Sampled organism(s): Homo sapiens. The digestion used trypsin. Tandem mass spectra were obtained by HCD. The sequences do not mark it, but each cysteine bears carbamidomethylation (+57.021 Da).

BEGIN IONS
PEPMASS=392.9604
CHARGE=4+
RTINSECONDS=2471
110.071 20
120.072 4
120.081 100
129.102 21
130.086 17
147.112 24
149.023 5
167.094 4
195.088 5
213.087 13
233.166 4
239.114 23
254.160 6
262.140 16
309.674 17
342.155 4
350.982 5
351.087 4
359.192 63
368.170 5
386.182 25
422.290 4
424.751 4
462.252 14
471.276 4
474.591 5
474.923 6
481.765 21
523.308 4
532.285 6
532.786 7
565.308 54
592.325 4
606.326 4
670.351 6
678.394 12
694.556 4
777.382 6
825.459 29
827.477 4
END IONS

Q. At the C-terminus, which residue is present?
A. That is lysine (K).

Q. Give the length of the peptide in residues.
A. The peptide is 13 residues long.

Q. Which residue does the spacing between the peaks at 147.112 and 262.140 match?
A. Gap of 115.028 observed, consistent with residue mass 115.027 for aspartate (D).

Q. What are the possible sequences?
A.
1. FTHFLPRPVDPDK (confidence 0.99)

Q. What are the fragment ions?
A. 110.071 -> imm. H; 120.081 -> imm. F; 129.102 -> y_1-H2O+; 130.086 -> y_1-NH3+; 147.112 -> y_1+; 213.087 -> int DP; 239.114 -> int TH; 254.160 -> int PR; 262.140 -> y_2+; 359.192 -> y_3+; 368.170 -> b_3-H2O+; 386.182 -> b_3+; 462.252 -> y_8++; 474.591 -> y_12+++; 474.923 -> y_12+++ isotope; 565.308 -> int PRPVD; 592.325 -> y_10++

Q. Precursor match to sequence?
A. Computed m/z 392.9610, giving -1.4 ppm error.

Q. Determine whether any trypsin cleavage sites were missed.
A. It has none.

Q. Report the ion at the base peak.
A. m/z 120.081, ion imm. F, the immonium ion of phenylalanine.